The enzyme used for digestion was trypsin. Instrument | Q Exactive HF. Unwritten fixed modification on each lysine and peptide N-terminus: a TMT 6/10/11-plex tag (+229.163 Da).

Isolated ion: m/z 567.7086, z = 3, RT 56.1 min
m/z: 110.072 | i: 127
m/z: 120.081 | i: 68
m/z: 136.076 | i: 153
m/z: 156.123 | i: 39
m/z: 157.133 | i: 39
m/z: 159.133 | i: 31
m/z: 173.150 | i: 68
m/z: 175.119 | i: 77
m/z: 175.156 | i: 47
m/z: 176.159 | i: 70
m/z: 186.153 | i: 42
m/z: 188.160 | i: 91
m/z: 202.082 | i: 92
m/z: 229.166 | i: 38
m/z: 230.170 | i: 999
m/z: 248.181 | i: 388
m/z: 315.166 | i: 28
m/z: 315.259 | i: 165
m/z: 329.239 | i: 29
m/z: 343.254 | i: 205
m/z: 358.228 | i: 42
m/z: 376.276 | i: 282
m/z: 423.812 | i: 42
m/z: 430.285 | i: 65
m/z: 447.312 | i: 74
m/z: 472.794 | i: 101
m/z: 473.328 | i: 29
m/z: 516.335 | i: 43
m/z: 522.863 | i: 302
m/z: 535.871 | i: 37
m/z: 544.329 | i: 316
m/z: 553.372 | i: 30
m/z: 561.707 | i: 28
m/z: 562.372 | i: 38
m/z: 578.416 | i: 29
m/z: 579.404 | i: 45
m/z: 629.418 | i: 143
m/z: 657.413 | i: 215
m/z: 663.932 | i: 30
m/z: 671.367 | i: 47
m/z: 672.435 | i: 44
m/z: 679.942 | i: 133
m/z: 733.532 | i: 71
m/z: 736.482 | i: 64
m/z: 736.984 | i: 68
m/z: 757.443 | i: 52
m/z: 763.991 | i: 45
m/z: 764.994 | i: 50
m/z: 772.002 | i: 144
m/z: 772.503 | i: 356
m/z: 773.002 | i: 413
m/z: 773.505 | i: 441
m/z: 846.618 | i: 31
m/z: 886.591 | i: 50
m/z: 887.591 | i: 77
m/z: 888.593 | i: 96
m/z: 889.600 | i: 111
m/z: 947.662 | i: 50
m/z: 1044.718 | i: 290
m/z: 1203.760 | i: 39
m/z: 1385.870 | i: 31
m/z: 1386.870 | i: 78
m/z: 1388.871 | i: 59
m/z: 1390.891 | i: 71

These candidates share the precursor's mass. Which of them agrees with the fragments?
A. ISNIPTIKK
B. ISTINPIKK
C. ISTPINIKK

A - ISNIPTIKK. Ion matches (b and y): 13 for A, 7 for B and 7 for C.

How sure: 0.99
Peak identities: whole tag = 230.170, b3 = 544.329, y5(2+) = 522.863, y5 = 1044.718, y1 = 376.276, b4 = 657.413, b1 = 343.254, a1 = 315.259, a4 = 629.418, y8(2+) = 679.942, y2 = 733.532, b2 = 430.285, y4 = 947.662, y6(2+) = 579.404, a3 = 516.335, y3(2+) = 423.812, y3 = 846.618, int(SNI) = 315.166, p-H2O(3+) = 561.707